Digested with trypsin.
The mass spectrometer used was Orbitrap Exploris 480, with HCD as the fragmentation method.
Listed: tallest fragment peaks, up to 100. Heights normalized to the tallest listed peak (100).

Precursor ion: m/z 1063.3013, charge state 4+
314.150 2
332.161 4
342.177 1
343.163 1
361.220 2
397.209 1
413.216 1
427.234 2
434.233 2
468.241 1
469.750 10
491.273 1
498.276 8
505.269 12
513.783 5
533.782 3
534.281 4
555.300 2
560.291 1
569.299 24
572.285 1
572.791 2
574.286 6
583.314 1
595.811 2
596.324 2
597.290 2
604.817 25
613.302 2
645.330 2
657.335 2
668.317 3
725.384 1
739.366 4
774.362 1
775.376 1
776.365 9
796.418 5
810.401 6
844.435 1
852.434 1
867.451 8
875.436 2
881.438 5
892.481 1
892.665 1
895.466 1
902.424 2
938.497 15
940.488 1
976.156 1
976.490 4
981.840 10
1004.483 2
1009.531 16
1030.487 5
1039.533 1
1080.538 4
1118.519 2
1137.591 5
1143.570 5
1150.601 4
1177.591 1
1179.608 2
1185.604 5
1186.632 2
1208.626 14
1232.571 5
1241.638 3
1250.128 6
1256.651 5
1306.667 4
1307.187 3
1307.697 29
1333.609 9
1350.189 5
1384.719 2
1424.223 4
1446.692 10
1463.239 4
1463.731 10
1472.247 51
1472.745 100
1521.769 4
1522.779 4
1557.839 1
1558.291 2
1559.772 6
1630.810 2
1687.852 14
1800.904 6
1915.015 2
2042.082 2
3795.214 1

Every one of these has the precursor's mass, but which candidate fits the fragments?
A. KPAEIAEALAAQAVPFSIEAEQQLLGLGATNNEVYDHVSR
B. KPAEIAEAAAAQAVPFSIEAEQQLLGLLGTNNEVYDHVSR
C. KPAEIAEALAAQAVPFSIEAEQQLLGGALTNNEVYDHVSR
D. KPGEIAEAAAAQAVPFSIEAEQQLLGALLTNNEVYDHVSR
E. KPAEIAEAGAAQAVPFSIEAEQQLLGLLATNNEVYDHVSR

Option D. A count of matched b and y ions gives 9 for A, 9 for B, 10 for C, 36 for D and 32 for E.

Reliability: firm, 99%
What each peak is:
  361.22 y3
  498.28 y4
  613.30 y5
  776.37 y6
  875.44 y7
  1004.48 y8
  1118.52 y9
  1232.57 y10
  1333.61 y11
  1446.69 y12
  1559.77 y13
  1630.81 y14
  1687.85 y15
  844.44 y15²⁺
  1800.90 y16
  2042.08 y18
  1185.60 y21²⁺
  1250.13 y22²⁺
  1306.67 y23²⁺
  1350.19 y24²⁺
  1472.25 y26²⁺
  981.84 y26³⁺
  1521.77 y27²⁺
  725.38 b7
  796.42 b8
  867.45 b9
  434.23 b9²⁺
  938.50 b10
  469.75 b10²⁺
  1009.53 b11
  505.27 b11²⁺
  1137.59 b12
  569.30 b12²⁺
  1208.63 b13
  604.82 b13²⁺
  1307.70 b14
  1463.24 y26-H2O²⁺
  1463.73 y26-NH3²⁺
  560.29 b12-H2O²⁺
  595.81 b13-H2O²⁺
  1557.84 b31-H2O²⁺
  314.15 int PFS-H2O
  332.16 int PFS
  342.18 int AAAQ
  343.16 int NEV
  397.21 int PGEI
  574.29 int PFSIE
  597.29 int PGEIAE
  1472.75 y26²⁺ isotope